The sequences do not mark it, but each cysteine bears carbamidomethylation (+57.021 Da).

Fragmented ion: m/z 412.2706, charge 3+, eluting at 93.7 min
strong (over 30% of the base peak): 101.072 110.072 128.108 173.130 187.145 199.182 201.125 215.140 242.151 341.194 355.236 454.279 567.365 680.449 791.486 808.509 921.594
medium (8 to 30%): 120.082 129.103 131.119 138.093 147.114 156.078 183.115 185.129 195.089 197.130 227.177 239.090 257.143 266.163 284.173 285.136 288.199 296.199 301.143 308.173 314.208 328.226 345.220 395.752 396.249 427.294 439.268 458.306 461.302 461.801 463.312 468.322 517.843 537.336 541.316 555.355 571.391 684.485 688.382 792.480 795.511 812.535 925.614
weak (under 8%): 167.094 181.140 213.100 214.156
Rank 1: VTLLQLLLGHK (99%)
Modifications: none
Chemical formula: C58H103N15O14
Error: +7.3 ppm
Share of listed intensity explained: 72%
Species: Homo sapiens
Precursor neutral mass: 1233.790 Da
Ion assignments:
ion	m/z
immonium Q	101.072
immonium H	110.072
y1-H2O	129.103
y1	147.114
int GH-CO	167.094
a2	173.130
b2-H2O	183.115
int TL-CO	187.145
int GH	195.089
int TL-H2O	197.130
int LL-CO	199.182
b2	201.125
int LQ-CO	214.156
int TL	215.140
int LL	227.177
int LQ	242.151
y2-H2O	266.163
y2	284.173
b3-H2O	296.199
int LGH	308.173
b3	314.208
int TLL	328.226
y3	341.194
int LLQ	355.236
y7-NH3²⁺	396.249
b4	427.294
y4	454.279
y8²⁺	461.302
int LLQL	468.322
y9²⁺	517.843
b5	555.355
y5	567.365
y6	680.449
y7-NH3	791.486
y7	808.509
y8	921.594

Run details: In terms of species, the sample is from Homo sapiens. Conditions of this sample: extract: whole proteome; method: triplex SILAC (light/medium/heavy), basic reversed-phase fractionation, Q Exactive; silac mix: light DMSO, medium lenalidomide 1 uM, heavy lenalidomide 10 uM; fraction: 17. The digestion used trypsin. Acquired with HCD fragmentation.